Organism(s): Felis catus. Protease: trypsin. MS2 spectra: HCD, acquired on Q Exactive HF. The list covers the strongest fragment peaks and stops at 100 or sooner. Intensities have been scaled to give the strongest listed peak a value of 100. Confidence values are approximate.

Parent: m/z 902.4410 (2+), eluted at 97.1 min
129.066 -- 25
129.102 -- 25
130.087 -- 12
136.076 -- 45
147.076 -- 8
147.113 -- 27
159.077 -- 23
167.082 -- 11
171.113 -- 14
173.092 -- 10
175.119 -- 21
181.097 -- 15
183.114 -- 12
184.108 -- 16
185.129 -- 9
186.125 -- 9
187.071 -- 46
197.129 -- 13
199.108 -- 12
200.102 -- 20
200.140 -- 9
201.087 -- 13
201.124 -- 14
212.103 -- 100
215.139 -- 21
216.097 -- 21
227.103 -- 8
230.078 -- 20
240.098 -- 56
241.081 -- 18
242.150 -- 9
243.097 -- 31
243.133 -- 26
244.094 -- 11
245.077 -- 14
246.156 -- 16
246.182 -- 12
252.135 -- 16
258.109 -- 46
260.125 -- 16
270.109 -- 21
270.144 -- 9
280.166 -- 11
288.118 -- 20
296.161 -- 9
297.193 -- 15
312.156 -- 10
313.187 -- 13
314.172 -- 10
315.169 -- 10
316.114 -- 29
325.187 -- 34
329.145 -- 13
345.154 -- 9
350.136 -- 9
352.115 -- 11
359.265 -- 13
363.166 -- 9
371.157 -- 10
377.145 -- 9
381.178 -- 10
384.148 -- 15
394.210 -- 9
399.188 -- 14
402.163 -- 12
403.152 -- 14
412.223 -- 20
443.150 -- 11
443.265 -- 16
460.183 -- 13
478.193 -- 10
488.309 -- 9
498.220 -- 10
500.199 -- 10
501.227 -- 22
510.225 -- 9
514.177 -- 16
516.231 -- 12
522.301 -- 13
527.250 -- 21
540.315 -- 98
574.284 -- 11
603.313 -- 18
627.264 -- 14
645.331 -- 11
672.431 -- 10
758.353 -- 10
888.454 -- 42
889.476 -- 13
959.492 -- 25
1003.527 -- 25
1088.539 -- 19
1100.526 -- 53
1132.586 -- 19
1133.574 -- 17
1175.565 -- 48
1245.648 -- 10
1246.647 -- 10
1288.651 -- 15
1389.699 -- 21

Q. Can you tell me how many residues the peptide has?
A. 19 residues long.

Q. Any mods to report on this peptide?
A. The answer is no.

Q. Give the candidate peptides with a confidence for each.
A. ADEVTLSEAGSVAGAAEAR
How sure: 99%

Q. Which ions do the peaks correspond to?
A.
175.119 → y(1)
246.156 → y(2)
645.331 → y(7)
888.454 → y(10)
959.492 → y(11)
1088.539 → y(12)
1175.565 → y(13)
1288.651 → y(14)
1389.699 → y(15)
187.071 → b(2)
316.114 → b(3)
516.231 → b(5)
498.220 → b(5)-H2O
159.077 → a(2)
288.118 → a(3)

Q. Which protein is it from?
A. Paralemmin-1 (PALM, A0ABI8A3Z7), residues 290 to 308.